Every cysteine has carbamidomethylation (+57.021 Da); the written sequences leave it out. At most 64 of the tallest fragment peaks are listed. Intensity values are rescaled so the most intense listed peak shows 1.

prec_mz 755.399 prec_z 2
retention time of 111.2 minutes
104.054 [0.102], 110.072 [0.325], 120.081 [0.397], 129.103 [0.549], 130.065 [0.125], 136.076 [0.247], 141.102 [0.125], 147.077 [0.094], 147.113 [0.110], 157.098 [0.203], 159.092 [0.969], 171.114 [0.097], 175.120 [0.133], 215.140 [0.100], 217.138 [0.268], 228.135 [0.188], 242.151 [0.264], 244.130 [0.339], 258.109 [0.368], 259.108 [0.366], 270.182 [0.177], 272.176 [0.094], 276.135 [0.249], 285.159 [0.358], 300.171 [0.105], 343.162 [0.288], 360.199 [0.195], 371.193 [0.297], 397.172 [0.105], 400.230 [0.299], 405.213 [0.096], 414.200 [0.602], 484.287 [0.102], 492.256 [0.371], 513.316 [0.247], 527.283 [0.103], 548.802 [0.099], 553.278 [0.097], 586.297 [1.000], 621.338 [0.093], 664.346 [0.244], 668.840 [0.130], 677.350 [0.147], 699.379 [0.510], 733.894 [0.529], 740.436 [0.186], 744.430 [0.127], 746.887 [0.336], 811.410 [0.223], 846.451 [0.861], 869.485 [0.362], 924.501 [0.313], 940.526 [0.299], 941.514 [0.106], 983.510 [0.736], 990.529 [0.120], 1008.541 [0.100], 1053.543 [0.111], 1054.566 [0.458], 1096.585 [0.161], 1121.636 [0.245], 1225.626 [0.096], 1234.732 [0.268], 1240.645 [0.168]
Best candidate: (carb)-IQELHFLPEQGR
Confidence: probable, 90%
PTMs: carbamylation on the N-terminus | Chemical formula: C67H104N20O20 | Intensity explained: 52% | Bond coverage: 9 of 11 | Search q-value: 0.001 | Protein: Lethal giant larvae homologue 2 domain-containing protein (NEMVEDRAFT_v1g85009, A7RKR7) | Species: Nematostella vectensis
Peak assignments:
104.054 [0.102] n/a, 110.072 [0.325] imm. H, 120.081 [0.397] imm. F, 129.103 [0.549] a1, 130.065 [0.125] n/a, 136.076 [0.247] n/a, 141.102 [0.125] n/a, 147.077 [0.094] n/a, 147.113 [0.110] n/a, 157.098 [0.203] b1, 159.092 [0.969] n/a, 171.114 [0.097] n/a, 175.120 [0.133] y1, 215.140 [0.100] n/a, 217.138 [0.268] n/a, 228.135 [0.188] n/a, 242.151 [0.264] n/a, 244.130 [0.339] n/a, 258.109 [0.368] int. QE, 259.108 [0.366] n/a, 270.182 [0.177] n/a, 272.176 [0.094] n/a, 276.135 [0.249] n/a, 285.159 [0.358] b2, 300.171 [0.105] n/a, 343.162 [0.288] n/a, 360.199 [0.195] y3, 371.193 [0.297] int. QEL, 397.172 [0.105] b3-NH3, 400.230 [0.299] n/a, 405.213 [0.096] n/a, 414.200 [0.602] b3, 484.287 [0.102] n/a, 492.256 [0.371] y8(2+), 513.316 [0.247] n/a, 527.283 [0.103] b4, 548.802 [0.099] y9(2+), 553.278 [0.097] n/a, 586.297 [1.000] y5, 621.338 [0.093] n/a, 664.346 [0.244] b5, 668.840 [0.130] y11-NH3(2+), 677.350 [0.147] y11(2+), 699.379 [0.510] y6, 733.894 [0.529] n/a, 740.436 [0.186] n/a, 744.430 [0.127] n/a, 746.887 [0.336] parent-NH3(2+), 811.410 [0.223] b6, 846.451 [0.861] y7, 869.485 [0.362] n/a, 924.501 [0.313] b7, 940.526 [0.299] n/a, 941.514 [0.106] n/a, 983.510 [0.736] y8, 990.529 [0.120] n/a, 1008.541 [0.100] n/a, 1053.543 [0.111] n/a, 1054.566 [0.458] n/a, 1096.585 [0.161] y9, 1121.636 [0.245] n/a, 1225.626 [0.096] y10, 1234.732 [0.268] n/a, 1240.645 [0.168] n/a

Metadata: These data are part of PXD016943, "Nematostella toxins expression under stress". The material is from Nematostella vectensis. Proteins were proteolysed with trypsin. Tandem mass spectra were obtained on Q Exactive by means of HCD fragmentation.